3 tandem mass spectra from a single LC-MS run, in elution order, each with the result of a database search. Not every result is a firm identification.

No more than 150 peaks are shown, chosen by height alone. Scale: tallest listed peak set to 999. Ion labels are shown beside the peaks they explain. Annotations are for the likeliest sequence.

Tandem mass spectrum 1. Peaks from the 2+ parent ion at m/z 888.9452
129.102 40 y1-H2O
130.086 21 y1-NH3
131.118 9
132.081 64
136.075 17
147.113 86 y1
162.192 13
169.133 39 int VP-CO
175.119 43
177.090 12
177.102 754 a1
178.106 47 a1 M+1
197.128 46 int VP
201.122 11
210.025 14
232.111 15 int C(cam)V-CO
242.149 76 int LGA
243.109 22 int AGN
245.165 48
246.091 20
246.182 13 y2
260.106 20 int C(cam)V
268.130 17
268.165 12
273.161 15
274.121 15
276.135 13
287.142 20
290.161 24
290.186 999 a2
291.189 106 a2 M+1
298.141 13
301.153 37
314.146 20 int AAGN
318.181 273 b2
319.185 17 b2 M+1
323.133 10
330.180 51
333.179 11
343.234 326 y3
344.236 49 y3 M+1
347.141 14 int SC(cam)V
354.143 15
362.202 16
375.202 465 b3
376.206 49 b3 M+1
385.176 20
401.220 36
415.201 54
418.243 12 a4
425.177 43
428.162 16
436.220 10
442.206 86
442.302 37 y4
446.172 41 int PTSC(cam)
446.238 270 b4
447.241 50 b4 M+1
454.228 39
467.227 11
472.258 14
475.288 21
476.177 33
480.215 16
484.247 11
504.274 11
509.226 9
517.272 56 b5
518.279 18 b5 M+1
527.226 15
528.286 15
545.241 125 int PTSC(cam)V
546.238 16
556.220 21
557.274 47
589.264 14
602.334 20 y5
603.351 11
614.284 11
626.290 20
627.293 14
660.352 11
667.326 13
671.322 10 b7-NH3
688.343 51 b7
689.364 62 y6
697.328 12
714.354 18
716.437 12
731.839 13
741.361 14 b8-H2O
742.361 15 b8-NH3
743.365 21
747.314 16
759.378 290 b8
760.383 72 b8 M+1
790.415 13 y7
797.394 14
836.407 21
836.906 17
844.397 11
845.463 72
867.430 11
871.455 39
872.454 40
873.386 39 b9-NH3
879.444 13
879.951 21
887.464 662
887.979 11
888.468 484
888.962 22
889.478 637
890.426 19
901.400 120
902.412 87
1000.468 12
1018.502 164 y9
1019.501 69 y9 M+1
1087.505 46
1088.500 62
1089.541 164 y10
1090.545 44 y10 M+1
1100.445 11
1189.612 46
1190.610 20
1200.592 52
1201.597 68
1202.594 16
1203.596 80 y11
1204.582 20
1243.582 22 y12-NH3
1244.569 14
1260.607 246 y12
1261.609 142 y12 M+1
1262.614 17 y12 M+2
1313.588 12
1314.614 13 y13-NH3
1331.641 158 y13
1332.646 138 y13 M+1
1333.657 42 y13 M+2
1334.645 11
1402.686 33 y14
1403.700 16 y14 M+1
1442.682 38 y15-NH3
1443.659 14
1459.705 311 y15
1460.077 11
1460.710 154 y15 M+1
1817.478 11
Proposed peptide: (cam)-FLGAAGNAMPTSC(cam)VPVK, 0.65

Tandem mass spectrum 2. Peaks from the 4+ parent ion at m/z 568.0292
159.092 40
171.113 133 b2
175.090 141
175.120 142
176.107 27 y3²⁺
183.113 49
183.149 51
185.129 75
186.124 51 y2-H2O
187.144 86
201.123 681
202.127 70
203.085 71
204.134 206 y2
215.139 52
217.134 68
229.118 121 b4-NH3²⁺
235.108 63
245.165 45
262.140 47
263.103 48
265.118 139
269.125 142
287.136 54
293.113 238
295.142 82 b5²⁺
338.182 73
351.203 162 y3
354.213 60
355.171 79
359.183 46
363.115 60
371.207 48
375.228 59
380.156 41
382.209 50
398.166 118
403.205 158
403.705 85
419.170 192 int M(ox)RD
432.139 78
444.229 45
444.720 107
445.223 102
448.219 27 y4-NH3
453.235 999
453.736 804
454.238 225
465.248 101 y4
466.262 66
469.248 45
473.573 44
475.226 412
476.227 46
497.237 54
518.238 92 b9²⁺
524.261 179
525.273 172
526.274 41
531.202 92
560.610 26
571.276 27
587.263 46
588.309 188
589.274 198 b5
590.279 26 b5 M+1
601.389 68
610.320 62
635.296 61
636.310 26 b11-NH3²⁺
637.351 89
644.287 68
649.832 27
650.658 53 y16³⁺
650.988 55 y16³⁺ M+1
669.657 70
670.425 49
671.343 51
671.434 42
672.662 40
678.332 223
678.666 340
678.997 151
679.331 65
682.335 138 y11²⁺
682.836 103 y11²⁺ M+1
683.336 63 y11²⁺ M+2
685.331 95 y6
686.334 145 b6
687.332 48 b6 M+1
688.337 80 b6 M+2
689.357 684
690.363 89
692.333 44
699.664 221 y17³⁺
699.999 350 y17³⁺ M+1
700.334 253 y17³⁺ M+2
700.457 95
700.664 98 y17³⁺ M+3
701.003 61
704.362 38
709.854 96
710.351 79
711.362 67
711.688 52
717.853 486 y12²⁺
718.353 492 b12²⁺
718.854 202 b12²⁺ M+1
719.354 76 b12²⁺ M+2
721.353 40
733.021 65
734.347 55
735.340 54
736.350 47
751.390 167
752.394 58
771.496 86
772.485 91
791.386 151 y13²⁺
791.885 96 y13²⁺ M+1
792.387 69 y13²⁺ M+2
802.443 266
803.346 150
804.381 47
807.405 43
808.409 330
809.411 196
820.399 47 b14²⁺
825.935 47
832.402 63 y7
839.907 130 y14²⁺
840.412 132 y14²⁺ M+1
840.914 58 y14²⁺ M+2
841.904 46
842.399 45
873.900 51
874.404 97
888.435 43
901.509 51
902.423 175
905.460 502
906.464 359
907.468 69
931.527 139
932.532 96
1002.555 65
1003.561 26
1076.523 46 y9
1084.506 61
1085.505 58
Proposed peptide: AVM(ox)RDPFAMRPFFGYNFGK with an M+2 precursor, 0.99
Modifications: oxidation on M3 | Matched intensity: 28% | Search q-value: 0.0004

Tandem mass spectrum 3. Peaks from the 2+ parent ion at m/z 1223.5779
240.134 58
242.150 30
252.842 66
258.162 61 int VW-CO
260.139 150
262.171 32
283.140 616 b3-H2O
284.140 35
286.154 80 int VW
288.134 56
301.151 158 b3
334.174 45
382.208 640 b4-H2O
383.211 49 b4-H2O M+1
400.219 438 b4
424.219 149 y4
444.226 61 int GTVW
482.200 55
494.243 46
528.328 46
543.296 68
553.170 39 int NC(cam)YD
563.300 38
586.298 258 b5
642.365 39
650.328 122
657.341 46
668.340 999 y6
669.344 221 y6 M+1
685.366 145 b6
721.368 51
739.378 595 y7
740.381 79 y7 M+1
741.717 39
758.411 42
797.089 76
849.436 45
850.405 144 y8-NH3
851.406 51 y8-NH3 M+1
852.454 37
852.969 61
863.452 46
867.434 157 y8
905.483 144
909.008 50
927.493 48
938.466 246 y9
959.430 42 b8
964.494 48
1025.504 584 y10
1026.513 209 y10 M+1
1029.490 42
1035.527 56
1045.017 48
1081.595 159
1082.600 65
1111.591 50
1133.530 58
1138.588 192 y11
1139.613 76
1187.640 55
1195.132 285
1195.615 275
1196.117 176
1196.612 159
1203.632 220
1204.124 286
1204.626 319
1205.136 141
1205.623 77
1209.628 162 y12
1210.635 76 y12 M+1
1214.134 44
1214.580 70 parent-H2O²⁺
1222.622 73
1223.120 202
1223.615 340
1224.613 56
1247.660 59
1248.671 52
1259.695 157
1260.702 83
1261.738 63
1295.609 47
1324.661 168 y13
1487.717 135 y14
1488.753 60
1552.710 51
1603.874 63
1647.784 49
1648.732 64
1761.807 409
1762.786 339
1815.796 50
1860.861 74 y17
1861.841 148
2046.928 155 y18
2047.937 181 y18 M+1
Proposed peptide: (carb)-VGTVWVNC(cam)YDALSAQAPFGGYK, 0.90
Modifications: carbamylation on the N-terminus and carbamidomethylation on C8 | Precursor error: -0.4 ppm | Matched intensity: 52% | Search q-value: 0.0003

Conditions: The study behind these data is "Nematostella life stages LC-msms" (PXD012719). Sample species: Nematostella vectensis. The digesting enzyme was trypsin. Instrument: Q Exactive (fragmentation by HCD).